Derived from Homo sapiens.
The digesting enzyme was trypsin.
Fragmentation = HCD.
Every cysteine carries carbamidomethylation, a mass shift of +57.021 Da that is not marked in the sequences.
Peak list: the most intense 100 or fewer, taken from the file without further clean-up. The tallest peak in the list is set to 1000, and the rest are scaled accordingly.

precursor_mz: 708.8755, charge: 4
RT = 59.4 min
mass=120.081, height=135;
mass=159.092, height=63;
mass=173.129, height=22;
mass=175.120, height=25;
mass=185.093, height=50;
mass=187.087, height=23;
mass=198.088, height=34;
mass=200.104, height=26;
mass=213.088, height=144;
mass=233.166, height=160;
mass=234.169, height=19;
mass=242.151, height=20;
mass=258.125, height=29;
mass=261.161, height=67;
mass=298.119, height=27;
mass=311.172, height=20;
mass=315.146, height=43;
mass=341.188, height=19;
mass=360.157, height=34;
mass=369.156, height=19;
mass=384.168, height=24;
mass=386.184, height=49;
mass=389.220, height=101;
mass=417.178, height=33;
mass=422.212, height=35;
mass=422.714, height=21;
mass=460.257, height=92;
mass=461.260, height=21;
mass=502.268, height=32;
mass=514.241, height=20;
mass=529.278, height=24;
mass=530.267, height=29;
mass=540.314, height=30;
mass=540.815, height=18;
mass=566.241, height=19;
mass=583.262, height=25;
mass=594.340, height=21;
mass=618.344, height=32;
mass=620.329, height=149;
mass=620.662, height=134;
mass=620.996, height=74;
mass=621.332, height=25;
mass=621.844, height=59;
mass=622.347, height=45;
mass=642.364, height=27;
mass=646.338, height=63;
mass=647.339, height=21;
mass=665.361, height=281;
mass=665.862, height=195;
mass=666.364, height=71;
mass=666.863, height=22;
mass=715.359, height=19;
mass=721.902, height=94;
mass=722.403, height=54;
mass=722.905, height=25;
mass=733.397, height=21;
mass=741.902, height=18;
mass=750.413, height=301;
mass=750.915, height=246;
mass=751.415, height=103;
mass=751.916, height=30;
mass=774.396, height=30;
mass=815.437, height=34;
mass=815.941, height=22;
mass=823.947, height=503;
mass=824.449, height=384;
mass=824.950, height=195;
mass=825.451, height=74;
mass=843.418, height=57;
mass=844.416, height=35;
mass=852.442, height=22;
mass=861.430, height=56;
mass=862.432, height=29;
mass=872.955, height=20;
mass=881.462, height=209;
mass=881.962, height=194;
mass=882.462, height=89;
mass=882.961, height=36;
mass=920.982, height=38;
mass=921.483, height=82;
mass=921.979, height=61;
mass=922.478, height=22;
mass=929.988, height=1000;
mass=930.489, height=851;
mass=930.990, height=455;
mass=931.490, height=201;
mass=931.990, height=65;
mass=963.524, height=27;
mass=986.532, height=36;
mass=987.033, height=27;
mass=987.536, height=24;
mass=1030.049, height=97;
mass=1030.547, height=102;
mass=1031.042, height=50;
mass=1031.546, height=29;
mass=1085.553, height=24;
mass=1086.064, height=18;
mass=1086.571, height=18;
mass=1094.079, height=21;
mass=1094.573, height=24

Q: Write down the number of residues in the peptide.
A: 24 residues in total.

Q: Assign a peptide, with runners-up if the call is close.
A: FIQAWQSLPDFGISYVMVRFKGSR
Certainty: 0.99
Close rivals: -

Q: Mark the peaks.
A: y1 175.120, y5 594.340, y9^2+ 540.314, y10^2+ 621.844, y11^2+ 665.361, y12^2+ 721.902, y13^2+ 750.413, y14^2+ 823.947, y15^2+ 881.462, y16^2+ 929.988, y16^3+ 620.329, y17^2+ 986.532, y18^2+ 1030.049, y19^2+ 1094.079, b2 261.161, b3 389.220, b4 460.257, b5 646.338, b6 774.396, b7 861.430, y8-NH3 963.524, y13-NH3^2+ 741.902, y15-NH3^2+ 872.955, y16-H2O^2+ 920.982, y16-NH3^2+ 921.483, b7-H2O 843.418, a2 233.166, a5 618.344, PD-CO internal 185.093, QA internal 200.104, PD internal 213.088, IQ internal 242.151, AW internal 258.125, WQ internal 315.146, PDF internal 360.157, QAW internal 386.184, PDFG internal 417.178, QAWQ internal 514.241, PDFGI internal 530.267, imm F 120.081, imm W 159.092, a2 isotope 234.169, b4 isotope 461.260, y9^2+ isotope 540.815, y16^3+ isotope 620.662, y16^3+ 2nd isotope 620.996, y16^3+ 3rd isotope 621.332, y10^2+ isotope 622.347, b5 isotope 647.339, y11^2+ isotope 665.862, y11^2+ 2nd isotope 666.364, y11^2+ 3rd isotope 666.863, y12^2+ isotope 722.403, y12^2+ 2nd isotope 722.905, y13^2+ isotope 750.915, y13^2+ 2nd isotope 751.415, y13^2+ 3rd isotope 751.916, y14^2+ isotope 824.449, y14^2+ 2nd isotope 824.950, y14^2+ 3rd isotope 825.451, b7-H2O isotope 844.416, b7 isotope 862.432, y15^2+ isotope 881.962, y15^2+ 2nd isotope 882.462, y15^2+ 3rd isotope 882.961, y16-NH3^2+ isotope 921.979, y16-NH3^2+ 2nd isotope 922.478, y16^2+ isotope 930.489, y16^2+ 2nd isotope 930.990, y16^2+ 3rd isotope 931.490, y17^2+ isotope 987.033, y17^2+ 2nd isotope 987.536, y18^2+ isotope 1030.547, y18^2+ 2nd isotope 1031.042, y18^2+ 3rd isotope 1031.546, y19^2+ isotope 1094.573

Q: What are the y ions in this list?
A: y1, y5, y9, y10, y11, y12, y13, y14, y15, y16, y17, y18 and y19.